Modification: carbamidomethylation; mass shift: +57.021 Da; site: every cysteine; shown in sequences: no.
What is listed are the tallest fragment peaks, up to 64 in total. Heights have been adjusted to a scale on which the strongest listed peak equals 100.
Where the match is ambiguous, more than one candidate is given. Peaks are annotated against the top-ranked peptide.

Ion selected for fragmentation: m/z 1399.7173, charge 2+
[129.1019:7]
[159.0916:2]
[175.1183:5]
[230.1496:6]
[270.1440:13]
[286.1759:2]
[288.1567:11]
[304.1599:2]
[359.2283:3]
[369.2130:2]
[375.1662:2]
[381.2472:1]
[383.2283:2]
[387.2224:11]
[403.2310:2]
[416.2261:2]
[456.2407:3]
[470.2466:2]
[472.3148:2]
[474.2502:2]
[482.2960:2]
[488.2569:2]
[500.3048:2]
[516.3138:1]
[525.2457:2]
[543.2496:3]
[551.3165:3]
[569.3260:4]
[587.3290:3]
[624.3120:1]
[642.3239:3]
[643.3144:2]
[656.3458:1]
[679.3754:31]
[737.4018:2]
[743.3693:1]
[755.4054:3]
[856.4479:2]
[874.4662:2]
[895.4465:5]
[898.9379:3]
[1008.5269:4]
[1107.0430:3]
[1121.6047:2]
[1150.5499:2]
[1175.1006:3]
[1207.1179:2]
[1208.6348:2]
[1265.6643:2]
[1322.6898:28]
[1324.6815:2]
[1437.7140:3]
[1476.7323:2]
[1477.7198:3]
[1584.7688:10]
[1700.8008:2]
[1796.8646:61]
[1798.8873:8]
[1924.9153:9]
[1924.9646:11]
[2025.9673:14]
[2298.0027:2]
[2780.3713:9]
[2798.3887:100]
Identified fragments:
- y1, 175.1183
- y2, 304.1599
- y3, 403.2310
- y4, 516.3138
- y5, 679.3754
- y7, 895.4465
- y8, 1008.5269
- y9, 1121.6047
- y10, 1208.6348
- y11, 1265.6643
- y12, 1322.6898
- y13, 1437.7140
- y14, 1584.7688
- y16, 1796.8646
- y16++, 898.9379
- y17, 1924.9646
- b3, 288.1567
- b4, 387.2224
- b5, 500.3048
- b6, 587.3290
- b8, 874.4662
- b13, 1476.7323
- b3-H2O, 270.1440
- b4-H2O, 369.2130
- b5-H2O, 482.2960
- b6-H2O, 569.3260
- b7-H2O, 755.4054
- b8-H2O, 856.4479
- a4, 359.2283
- a5, 472.3148
- int. TK, 230.1496
- int. SVV, 286.1759
- int. SWT, 375.1662
- int. WTK, 416.2261
- imm W, 159.0916
Candidate: TSVVLSWTKPDFDGGSIITDYLVER (99%)
Mods: none; Formula: C127H196N30O41; Calculated monoisotopic mass: 2797.4174 Da; Mass error: +0.9 ppm; Matched intensity: 56%; Bonds covered: 19 of 24; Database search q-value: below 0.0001; Organism: Mus musculus; Order not fixed by the main ion series: T1-V3, W7-T8, P10-D11, T19-D20

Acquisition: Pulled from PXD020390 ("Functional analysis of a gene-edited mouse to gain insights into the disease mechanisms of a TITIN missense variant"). Biological source: Mus musculus. Experimental condition: material: heart. Enzyme: trypsin. The data come from Q Exactive.